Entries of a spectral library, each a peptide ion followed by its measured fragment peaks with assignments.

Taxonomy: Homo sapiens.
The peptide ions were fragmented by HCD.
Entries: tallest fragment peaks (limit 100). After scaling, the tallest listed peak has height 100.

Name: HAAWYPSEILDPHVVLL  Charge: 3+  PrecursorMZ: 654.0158
110.072   23 H immonium / 132.102   12 y(1) / 136.076   6 Y immonium / 157.097   3 internal-PS-CO /
159.092   3 W immonium / 166.061   4 / 167.082   11 internal-PS-H2O / 181.109   6 a(2) /
185.092   5 internal-PS / 199.181   6 / 201.123   2 internal-LD-CO / 207.124   8 internal-PH-CO /
209.103   28 b(2) / 209.138   4 internal-HV-CO / 215.139   3 / 229.118   8 internal-LD /
235.119   59 internal-PH / 237.135   8 internal-HV / 245.186   12 y(2) / 248.107   6 /
252.145   3 a(3) / 262.130   14 b(3)-H2O / 268.130   3 / 280.140   17 b(3) /
296.124   15 internal-PSE-H2O / 301.150   11 / 306.191   2 / 314.134   9 internal-PSE /
318.192   4 / 329.161   3 internal-AAW / 332.136   3 / 334.187   28 internal-PHV /
336.204   5 internal-HVV / 342.202   14 internal-ILD / 350.146   7 internal-DPH / 363.671   2 b(6)++ /
364.199   11 / 372.166   3 / 398.182   6 b(7)-H2O++ / 405.262   6 /
421.188   2 internal-AWY / 422.234   3 / 427.222   3 internal-PSEI / 433.256   35 internal-PHVV /
438.225   10 a(4) / 443.202   4 / 445.224   5 / 447.273   2 /
448.706   3 / 449.212   9 internal-DPHV / 449.287   3 internal-HVVL / 461.241   3 /
462.704   10 b(8)-H2O++ / 463.223   6 / 466.220   25 b(4) / 494.759   3 /
500.226   4 / 500.910   3 / 518.346   6 / 534.307   3 /
546.340   26 internal-PHVVL / 548.280   7 / 558.245   3 / 560.302   2 /
562.298   13 / 576.316   3 / 580.383   5 y(5) / 584.265   3 /
601.288   23 a(5) / 611.272   3 b(5)-H2O / 629.284   100 b(5) / 637.320   4 /
659.429   4 / 661.367   20 / 675.383   7 / 677.435   38 y(6) /
745.362   3 / 750.359   2 b(13)-H2O++ / 759.361   9 b(13)++ / 774.452   15 y(7)-H2O /
792.467   5 y(7) / 795.357   14 b(7)-H2O / 804.426   2 / 808.897   3 b(14)++ /
809.398   4 b(14)++ iso1 / 813.367   5 b(7) / 853.482   21 / 858.435   3 b(15)++ /
887.535   4 y(8)-H2O / 903.492   2 / 905.545   7 y(8) / 914.415   4 a(8) /
924.400   9 b(8)-H2O / 942.410   37 b(8) / 988.508   2 / 990.523   2 /
1018.628   4 y(9) / 1055.493   9 b(9) / 1087.575   3 / 1283.609   9 b(11)
Conf.: 99%

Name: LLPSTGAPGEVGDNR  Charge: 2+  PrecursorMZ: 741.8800
157.098   6 internal-VG / 167.057   3 / 167.083   3 internal-PS-H2O / 173.045   1 /
175.121   1 y(1) / 185.093   9 internal-PS / 199.182   14 a(2) / 204.088   1 /
225.044   1 / 227.177   6 b(2) / 239.096   1 / 250.121   3 /
268.131   10 internal-PST-H2O / 281.053   1 / 286.142   4 internal-PST / 289.164   21 y(2) /
299.064   12 / 299.135   3 / 317.149   3 internal-STGA / 325.153   1 /
343.163   3 internal-PSTG / 355.072   1 / 355.671   1 / 359.031   8 /
368.197   1 / 378.180   6 / 386.207   9 / 396.190   7 /
414.202   25 internal-PSTGA / 415.041   4 / 422.203   11 y(8)++ / 461.213   5 y(4) /
527.288   3 / 527.756   5 y(11)-H2O++ / 555.244   1 internal-PGEVGD / 560.282   7 y(5) /
610.789   7 / 612.376   3 a(7) / 619.799   8 y(13)-H2O++ / 628.802   82 y(13)++ /
640.370   4 b(7) / 685.346   4 y(14)++ / 689.324   1 y(6) / 746.346   3 y(7) /
779.896   1 / 825.394   1 y(8)-H2O / 826.389   2 / 843.401   100 y(8) /
880.942   3 / 914.439   10 y(9) / 935.486   1 / 968.444   5 /
971.462   22 y(10) / 1032.543   1 / 1072.516   16 y(11) / 1141.543   1 /
1159.537   12 y(12) / 1169.536   1 / 1256.600   21 y(13)
Conf.: 99%

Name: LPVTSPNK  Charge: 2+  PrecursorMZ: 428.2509
110.071   2 / 129.102   4 y(1)-H2O / 130.086   1 y(1)-NH3 / 147.113   3 y(1) /
149.044   5 / 167.055   9 / 169.133   11 / 173.129   1 /
183.149   4 a(2) / 197.129   6 / 208.953   6 / 211.144   4 b(2) /
225.042   2 / 231.019   2 / 318.922   1 / 323.171   1 /
324.989   1 / 341.017   7 / 341.183   1 y(3)-NH3 / 342.998   4 /
358.208   9 y(3) / 359.028   100 / 362.706   3 y(7)-H2O++ / 370.996   1 /
371.708   27 y(7)++ / 445.241   3 y(4) / 527.292   1 / 546.289   19 y(5) /
627.341   1 y(6)-H2O / 645.356   14 y(6) / 742.407   10 y(7)
Conf.: 99%

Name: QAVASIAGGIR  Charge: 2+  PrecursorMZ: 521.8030
125.564   3 / 129.103   5 / 143.118   5 / 148.151   4 /
149.045   21 / 150.045   3 / 151.041   9 / 154.097   28 /
155.081   19 / 167.055   10 / 172.108   6 a(2) / 175.119   21 y(1) /
182.092   55 b(2)-H2O / 187.143   5 / 200.102   11 b(2) / 205.544   3 /
223.064   6 / 240.094   6 / 254.149   23 / 272.969   6 /
279.133   44 / 281.050   23 / 281.160   22 b(3)-H2O / 281.381   4 /
282.144   46 b(3)-NH3 / 283.049   34 / 299.061   86 / 299.171   21 b(3) /
301.059   100 / 344.977   7 / 345.974   6 / 346.975   32 /
352.199   6 b(4)-H2O / 353.180   8 b(4)-NH3 / 361.026   11 / 381.860   5 /
402.245   28 y(4) / 417.035   22 / 445.545   5 / 447.940   6 /
464.961   8 / 473.285   72 y(5) / 535.288   5 / 577.023   5 /
586.363   39 y(6) / 587.340   5 / 611.470   6 / 673.399   63 y(7) /
715.386   6 / 744.431   80 y(8) / 843.504   75 y(9)
Conf.: 99%

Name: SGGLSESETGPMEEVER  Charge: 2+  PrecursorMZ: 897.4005
105.023   10 / 105.389   10 / 107.419   9 / 109.829   10 /
121.456   11 / 124.063   12 / 138.594   9 / 138.975   10 /
145.061   15 b(2) / 155.922   10 / 166.838   13 / 175.100   10 /
175.119   54 y(1) / 179.881   10 / 187.622   10 / 188.301   10 /
196.824   12 / 202.082   67 b(3) / 217.081   22 internal-SE / 217.360   13 /
245.811   11 / 252.162   11 / 287.097   11 / 287.172   63 a(4) /
300.960   10 / 304.163   22 y(2) / 315.167   13 b(4) / 331.617   11 /
364.254   10 / 374.421   13 / 384.191   11 b(5)-H2O / 400.144   30 /
402.200   16 b(5) / 402.534   12 / 403.229   17 y(3) / 440.826   11 /
482.781   13 / 492.119   13 / 500.371   12 / 532.273   26 y(4) /
578.494   13 / 654.794   10 / 661.315   12 y(5) / 686.081   11 /
692.106   12 / 706.266   14 / 839.253   11 / 875.171   12 /
889.409   53 y(7) / 923.291   12 / 946.429   100 y(8) / 1047.478   79 y(9) /
1110.214   15 / 1176.516   29 y(10) / 1201.906   11 / 1208.940   11 /
1263.554   87 y(11) / 1272.580   10 / 1381.397   11 / 1396.760   11 /
1419.500   12 / 1479.623   39 y(13) / 1613.602   13 / 1659.126   14 /
1670.639   12 / 1708.991   14
Conf.: 99%

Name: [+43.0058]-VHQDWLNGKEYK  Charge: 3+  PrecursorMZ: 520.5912
110.072   81 H immonium / 115.087   22 a(1) / 120.081   6 / 129.102   100 y(1)-H2O /
130.065   47 / 130.086   33 y(1)-NH3 / 132.081   5 / 136.076   22 Y immonium /
147.113   44 y(1) / 155.081   7 / 155.092   5 / 159.092   73 W immonium /
166.061   14 / 167.055   9 / 173.092   5 / 175.086   4 /
175.119   6 / 186.124   14 internal-GK / 187.086   7 / 195.113   5 /
196.107   4 / 198.127   5 / 209.140   8 / 213.087   11 /
215.139   6 / 218.150   5 / 220.108   10 / 226.082   4 /
235.118   5 / 237.134   30 / 244.092   8 internal-QD / 249.097   5 /
255.147   5 / 263.114   6 / 266.125   17 internal-HQ / 270.121   20 /
274.118   5 internal-DW-CO / 280.140   28 b(2) / 282.156   6 / 283.139   28 /
292.165   6 y(2)-H2O / 297.159   7 / 299.061   22 / 300.166   11 internal-NGK /
301.059   11 / 302.113   5 internal-DW / 310.176   44 y(2) / 315.166   9 internal-GKE /
319.655   16 / 324.129   6 / 326.171   5 / 332.645   7 /
341.158   25 / 363.140   6 / 365.192   8 / 381.151   26 internal-HQD /
391.173   5 b(3)-NH3 / 394.172   5 / 408.197   10 b(3) / 411.198   8 /
412.183   12 / 416.261   11 / 420.748   9 / 421.207   26 y(3)-H2O /
429.208   24 internal-NGKE / 430.163   5 / 439.218   17 y(3) / 452.225   6 /
473.232   8 y(11)+++ / 478.229   6 internal-GKEY / 480.219   27 / 506.197   13 b(4)-NH3 /
515.331   8 / 523.225   60 b(4) / 539.232   10 / 567.232   18 internal-HQDW /
567.315   7 y(4) / 580.246   5 / 592.270   12 / 622.314   5 /
624.335   36 y(5) / 628.413   10 / 632.311   6 / 638.302   7 /
640.335   7 / 664.284   5 / 665.325   5 / 666.300   13 /
680.317   5 / 681.311   18 a(5) / 689.390   6 / 704.385   7 /
709.302   21 b(5) / 721.351   21 y(6)-NH3 / 738.376   46 y(6) / 743.437   7 /
834.446   4 / 840.495   5 / 851.466   10 y(7) / 956.543   8
Conf.: 99%